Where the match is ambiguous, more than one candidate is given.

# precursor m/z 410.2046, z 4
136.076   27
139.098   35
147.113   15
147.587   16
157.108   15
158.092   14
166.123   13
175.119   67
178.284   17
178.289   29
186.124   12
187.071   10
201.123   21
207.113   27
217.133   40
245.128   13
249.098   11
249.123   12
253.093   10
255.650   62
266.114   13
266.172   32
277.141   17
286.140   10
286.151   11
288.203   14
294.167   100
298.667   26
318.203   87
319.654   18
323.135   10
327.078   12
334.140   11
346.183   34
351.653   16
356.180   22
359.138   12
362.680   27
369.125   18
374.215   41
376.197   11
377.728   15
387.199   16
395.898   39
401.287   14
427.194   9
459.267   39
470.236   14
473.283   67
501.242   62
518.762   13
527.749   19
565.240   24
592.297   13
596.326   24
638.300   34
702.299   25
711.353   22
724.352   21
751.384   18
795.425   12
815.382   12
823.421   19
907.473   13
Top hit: RHPFEGVLHNM[Oxidation]ER
Confidence in the match: 99%
Runners-up: none found
Modifications: oxidation on M11
Theoretical neutral mass: 1636.7892 Da
Precursor error: +0.0 ppm
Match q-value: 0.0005
Protein match: UvrABC system protein A (uvrA, Q8X5U9)
Order not shown by the fragments: R1-H2, P3-G6, N10-E12
Fragment matches:
ion	m/z
b2	294.167
y1	175.119
y4-64	501.242
y5-64	638.300
a2	266.172
b6(2+)	362.680
y5	702.299
y4	565.240
b6	724.352
b7	823.421
y5-64(2+)	319.654
y6-64	751.384
b2-17	277.141
y5(2+)	351.653
b2(2+)	147.587
y3-64	387.199
y1-18	157.108
y1-17	158.092
y8-64	907.473
y6	815.382
a7	795.425
int. FEG	334.140
y2-18	286.151
int. EGV	286.140

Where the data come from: This one is from Escherichia coli. The sample: run type: fraction series; strain: K12; material: affinity pull-down eluate from cell lysate; genotype: SPA-tagged rpoB; treatment: anti-FLAG pull-down, bait RpoB; extract: sulfo-SDA crosslinked tryptic peptides, peptide size exclusion fraction; fraction: SEC fraction 11. Proteins were digested with trypsin. The instrument in this experiment was Orbitrap Fusion Lumos.